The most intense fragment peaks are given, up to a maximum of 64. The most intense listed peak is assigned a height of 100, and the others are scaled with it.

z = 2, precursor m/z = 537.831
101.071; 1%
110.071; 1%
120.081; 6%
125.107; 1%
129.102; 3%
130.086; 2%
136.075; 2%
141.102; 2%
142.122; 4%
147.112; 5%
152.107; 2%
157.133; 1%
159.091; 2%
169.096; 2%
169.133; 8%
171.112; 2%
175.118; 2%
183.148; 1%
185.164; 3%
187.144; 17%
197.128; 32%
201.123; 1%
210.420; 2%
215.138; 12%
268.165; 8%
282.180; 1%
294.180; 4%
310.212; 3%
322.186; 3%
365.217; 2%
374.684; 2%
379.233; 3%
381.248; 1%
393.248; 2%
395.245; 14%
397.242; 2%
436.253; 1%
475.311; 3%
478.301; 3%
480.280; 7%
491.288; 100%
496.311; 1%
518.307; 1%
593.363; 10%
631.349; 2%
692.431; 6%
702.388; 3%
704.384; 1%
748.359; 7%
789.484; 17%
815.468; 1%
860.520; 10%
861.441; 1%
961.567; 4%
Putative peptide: LTAPVISVFK
Conf.: near certain
Modifications: none
Monoisotopic mass: 1073.6485 Da
Backbone bonds with an ion: 9 of 9
Protein: Protein disulfide-isomerase TMX3-like (LOC116297846, A0A6P8I095)
Protein positions: 195-204
Measured neutral mass: 1073.647 Da
Residues whose order the peaks leave open: none
Matched peaks:
mz,ion
197.128,b2-H2O
789.484,y7
187.144,a2
395.245,y7++
215.138,b2
593.363,y5
860.520,y8
268.165,b3-H2O
480.280,y4
120.081,imm(F)
692.431,y6
147.112,y1
294.180,y2
961.567,y9
129.102,y1-H2O
310.212,internal PVI
130.086,y1-NH3
169.096,internal AP
397.242,internal PVIS
365.217,b4-H2O
141.102,internal AP-CO
393.248,y3
496.311,internal PVISV
201.123,internal IS
381.248,internal APVI

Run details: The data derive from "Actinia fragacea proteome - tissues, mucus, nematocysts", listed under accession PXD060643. This sample is of Actinia fragacea origin. Recorded for this sample: material: nematocysts; extract: SDT buffer protein extract, trypsin digest. Protease used: trypsin. Instrument = Q Exactive HF.